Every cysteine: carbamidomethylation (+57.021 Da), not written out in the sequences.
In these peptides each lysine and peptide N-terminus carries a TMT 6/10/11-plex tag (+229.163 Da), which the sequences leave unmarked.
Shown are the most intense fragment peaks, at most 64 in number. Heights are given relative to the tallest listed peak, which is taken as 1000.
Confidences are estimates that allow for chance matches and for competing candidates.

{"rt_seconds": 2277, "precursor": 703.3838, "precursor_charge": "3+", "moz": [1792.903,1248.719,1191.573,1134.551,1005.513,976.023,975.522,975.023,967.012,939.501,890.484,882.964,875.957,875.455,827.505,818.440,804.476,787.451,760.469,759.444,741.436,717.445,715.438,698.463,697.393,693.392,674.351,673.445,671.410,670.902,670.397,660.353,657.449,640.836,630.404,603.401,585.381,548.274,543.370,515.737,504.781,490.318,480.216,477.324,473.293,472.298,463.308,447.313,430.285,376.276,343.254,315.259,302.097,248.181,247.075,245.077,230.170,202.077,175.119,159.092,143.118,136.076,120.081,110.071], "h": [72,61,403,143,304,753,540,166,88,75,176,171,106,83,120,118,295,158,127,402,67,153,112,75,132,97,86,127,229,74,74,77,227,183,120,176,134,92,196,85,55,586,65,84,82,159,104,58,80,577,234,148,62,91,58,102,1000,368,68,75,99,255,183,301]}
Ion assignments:
376.276: y1 +K
490.318: y2 +N
603.401: y3 +L
717.445: y4 +N
804.476: y5 +S
343.254: b1 +I
430.285: b2 +S
543.370: b3 +I
630.404: b4 +S
759.444: b5 +Q(+0.98)
890.484: b6 +M
1005.513: b7 +D
1134.551: b8 +E
1191.573: b9 +G
473.293: y2-NH3
787.451: y5-NH3
741.436: b5-H2O
315.259: a1
302.097: DEG internal
230.170: tag ion
Likeliest peptide: ISISQ(+0.98)MDEGISNLNK 99%
PTMs: deamidation on Q5; Elemental formula: C84[13C]8H156N20[15N]2O31S; Precursor mass error: +2.8 ppm; Share of listed intensity explained: 46%; Precursor neutral mass: 2107.130 Da; Residues whose order the peaks leave open: none

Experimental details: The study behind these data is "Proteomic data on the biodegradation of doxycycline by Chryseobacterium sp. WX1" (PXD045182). The origin of the sample is Chryseobacterium sp. P567. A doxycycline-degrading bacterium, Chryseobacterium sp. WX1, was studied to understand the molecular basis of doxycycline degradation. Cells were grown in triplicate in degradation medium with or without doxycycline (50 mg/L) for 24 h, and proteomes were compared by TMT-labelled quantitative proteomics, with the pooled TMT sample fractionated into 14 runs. Conditions of this sample: strain: WX1; material: cells; time: 24 h; medium: doxycycline degradation medium. Proteolytic enzyme: trypsin. Peptides were fragmented with HCD and the spectra were recorded on Orbitrap Exploris 480.